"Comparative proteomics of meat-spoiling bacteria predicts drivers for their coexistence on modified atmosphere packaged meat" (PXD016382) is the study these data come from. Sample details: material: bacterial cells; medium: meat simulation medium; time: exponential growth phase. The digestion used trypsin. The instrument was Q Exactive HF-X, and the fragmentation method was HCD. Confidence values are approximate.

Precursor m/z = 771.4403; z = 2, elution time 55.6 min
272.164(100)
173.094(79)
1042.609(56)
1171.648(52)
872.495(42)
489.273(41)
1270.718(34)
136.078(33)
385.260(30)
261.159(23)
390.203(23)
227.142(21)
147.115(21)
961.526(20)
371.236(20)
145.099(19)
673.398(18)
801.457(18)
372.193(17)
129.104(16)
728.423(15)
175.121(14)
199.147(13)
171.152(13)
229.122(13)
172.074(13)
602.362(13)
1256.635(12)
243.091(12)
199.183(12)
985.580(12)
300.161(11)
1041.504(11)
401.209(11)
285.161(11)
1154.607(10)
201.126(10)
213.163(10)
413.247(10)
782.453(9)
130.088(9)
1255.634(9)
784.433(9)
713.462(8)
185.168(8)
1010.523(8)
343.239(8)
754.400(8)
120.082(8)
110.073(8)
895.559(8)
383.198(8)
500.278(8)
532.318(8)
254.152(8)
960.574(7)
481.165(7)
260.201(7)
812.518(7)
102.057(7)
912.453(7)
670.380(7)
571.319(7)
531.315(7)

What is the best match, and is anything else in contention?
TAVVEGLAQAIVENK, probability 99%

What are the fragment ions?
147.115,y1
261.159,y2
390.203,y3
489.273,y4
602.362,y5
673.398,y6
801.457,y7
872.495,y8
985.580,y9
1042.609,y10
1171.648,y11
1270.718,y12
173.094,b2
272.164,b3
371.236,b4
500.278,b5
670.380,b7
129.104,y1-H2O
130.088,y1-NH3
372.193,y3-H2O
784.433,y7-NH3
254.152,b3-H2O
145.099,a2
343.239,a4
171.152,int(VV-CO)
185.168,int(IV-CO)
199.147,int(VV)
201.126,int(VE-CO)
213.163,int(IV)
229.122,int(VE)
300.161,int(EGL)
413.247,int(AIVE)
102.057,Imm-E

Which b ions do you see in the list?
b2, b3, b4, b5 and b7.

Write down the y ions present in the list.
y1, y2, y3, y4, y5, y6, y7, y8, y9, y10, y11 and y12.

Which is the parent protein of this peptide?
ATP-dependent Clp protease ATP-binding subunit (KII88_03160, A0AB35FY37, Leuconostoc gelidum), residues 105 to 119; it is shared, with other genes numbering 2.

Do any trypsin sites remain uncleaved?
No site was missed.